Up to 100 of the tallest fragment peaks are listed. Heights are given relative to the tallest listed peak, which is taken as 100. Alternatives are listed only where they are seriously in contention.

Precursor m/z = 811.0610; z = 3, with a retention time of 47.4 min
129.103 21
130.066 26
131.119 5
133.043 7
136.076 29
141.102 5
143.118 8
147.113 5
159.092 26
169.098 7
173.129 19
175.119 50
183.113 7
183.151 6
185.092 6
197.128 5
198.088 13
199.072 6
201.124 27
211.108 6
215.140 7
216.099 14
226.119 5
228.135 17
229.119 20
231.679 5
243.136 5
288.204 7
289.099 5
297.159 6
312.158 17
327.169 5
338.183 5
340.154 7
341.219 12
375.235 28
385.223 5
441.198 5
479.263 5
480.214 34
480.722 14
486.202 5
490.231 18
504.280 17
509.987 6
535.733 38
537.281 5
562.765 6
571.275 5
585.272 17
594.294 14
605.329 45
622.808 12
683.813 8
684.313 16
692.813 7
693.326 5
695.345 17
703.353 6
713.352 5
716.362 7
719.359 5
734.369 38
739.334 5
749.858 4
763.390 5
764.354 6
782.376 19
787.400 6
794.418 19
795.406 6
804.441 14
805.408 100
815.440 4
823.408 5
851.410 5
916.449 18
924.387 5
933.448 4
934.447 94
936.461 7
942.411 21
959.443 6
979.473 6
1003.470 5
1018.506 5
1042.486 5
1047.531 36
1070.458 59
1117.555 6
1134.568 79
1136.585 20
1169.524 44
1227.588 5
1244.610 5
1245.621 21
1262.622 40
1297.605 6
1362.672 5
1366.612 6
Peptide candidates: {"VELHN[+0.9840]TSC[+57.0215]QVQSLQ[+0.9840]AETESLR": 0.98}
Mods: deamidation on N5, carbamidomethylation on C8 and deamidation on Q14; Molecular formula: C99H163N29O40S; Monoisotopic mass: 2430.1333 Da; Error: +11.5 ppm; Matched intensity: 65%; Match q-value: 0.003; From protein: Phakinin (BFSP2, Q13515); Position in protein: 319-339; Observed mass: 2430.161 Da
Fragment matches:
| m/z | ion |
|---|---|
| 133.04 | imm C(cam) |
| 175.12 | y1 |
| 198.09 | QS-H2O internal |
| 201.12 | a2 |
| 211.11 | b2-H2O |
| 215.14 | EL-CO internal |
| 216.10 | QS internal |
| 228.14 | QV internal |
| 229.12 | b2 |
| 243.14 | EL internal |
| 288.20 | y2 |
| 289.10 | C[+57.0215]Q internal |
| 375.24 | y3 |
| 479.26 | b4 |
| 504.28 | y4 |
| 535.73 | b9++ |
| 585.27 | b10++ |
| 594.29 | b5 |
| 605.33 | y5 |
| 622.81 | y11-H2O++ |
| 683.81 | b12-H2O++ |
| 692.81 | b12++ |
| 695.35 | b6 |
| 716.36 | y6-H2O |
| 734.37 | y6 |
| 764.35 | b7-H2O |
| 782.38 | b7 |
| 787.40 | y7-H2O |
| 805.41 | y7 |
| 916.45 | y8-H2O |
| 924.39 | b8-H2O |
| 934.45 | y8 |
| 942.41 | b8 |
| 1047.53 | y9 |
| 1070.46 | b9 |
| 1117.56 | y10-NH3 |
| 1134.57 | y10 |
| 1169.52 | b10 |
| 1244.61 | y11-H2O |
| 1262.62 | y11 |
| 1297.61 | b11 |
| 1366.61 | b12-H2O |

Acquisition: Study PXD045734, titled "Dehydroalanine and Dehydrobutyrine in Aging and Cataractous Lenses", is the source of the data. The origin of the sample is Homo sapiens. Sample details: material: lens fiber cells; extract: urea-insoluble fraction; lens region: inner nucleus. Digestion was done with trypsin. Spectra were recorded on Q Exactive using HCD fragmentation.